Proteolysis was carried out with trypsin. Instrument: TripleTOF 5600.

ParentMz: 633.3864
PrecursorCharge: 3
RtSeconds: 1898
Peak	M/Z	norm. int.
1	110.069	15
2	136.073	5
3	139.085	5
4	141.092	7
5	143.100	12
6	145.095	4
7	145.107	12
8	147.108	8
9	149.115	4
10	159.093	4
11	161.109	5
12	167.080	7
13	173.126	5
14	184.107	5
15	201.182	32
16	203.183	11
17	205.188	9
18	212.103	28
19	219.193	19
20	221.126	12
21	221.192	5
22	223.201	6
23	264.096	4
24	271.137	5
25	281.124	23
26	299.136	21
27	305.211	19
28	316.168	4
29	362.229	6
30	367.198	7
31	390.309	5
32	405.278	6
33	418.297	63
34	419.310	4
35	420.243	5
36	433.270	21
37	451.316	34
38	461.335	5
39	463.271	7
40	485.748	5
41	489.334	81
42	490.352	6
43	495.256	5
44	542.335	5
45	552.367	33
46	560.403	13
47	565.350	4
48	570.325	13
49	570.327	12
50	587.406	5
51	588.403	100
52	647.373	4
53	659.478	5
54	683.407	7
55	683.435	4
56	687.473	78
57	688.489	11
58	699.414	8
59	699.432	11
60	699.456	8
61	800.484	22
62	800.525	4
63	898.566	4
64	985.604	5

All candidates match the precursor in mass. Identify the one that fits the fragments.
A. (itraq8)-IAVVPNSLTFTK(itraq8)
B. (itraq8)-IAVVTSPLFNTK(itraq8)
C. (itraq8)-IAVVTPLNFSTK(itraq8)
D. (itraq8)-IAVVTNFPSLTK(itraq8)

Result: A, (itraq8)-IAVVPNSLTFTK(itraq8).

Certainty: 99%
Fragment assignments:
- 184.107: internal PN-CO
- 212.103: internal PN
- 281.124: internal PNS-H2O
- 299.136: internal PNS
- 305.211: cleaved tag
- 418.297: b1
- 451.316: y1
- 461.335: a2
- 489.334: b2
- 552.367: y2
- 560.403: a3
- 588.403: b3
- 647.373: y9-NH3^2+
- 659.478: a4
- 687.473: b4
- 699.432: y3
- 800.484: y4
- 898.566: b6
- 985.604: b7